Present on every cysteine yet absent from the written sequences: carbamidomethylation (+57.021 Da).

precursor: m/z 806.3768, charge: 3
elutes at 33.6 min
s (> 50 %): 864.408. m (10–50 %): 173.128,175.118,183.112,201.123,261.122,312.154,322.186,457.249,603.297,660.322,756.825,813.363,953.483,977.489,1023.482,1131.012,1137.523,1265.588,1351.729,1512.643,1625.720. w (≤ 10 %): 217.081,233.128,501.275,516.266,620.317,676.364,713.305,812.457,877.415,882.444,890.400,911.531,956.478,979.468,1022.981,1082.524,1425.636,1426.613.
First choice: no reliable match

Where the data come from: The origin of the sample is Canis lupus lupus. Recorded for this sample: material: periodontal ligament stem cells. Digestion of the proteins employed trypsin. Source instrument: Q Exactive.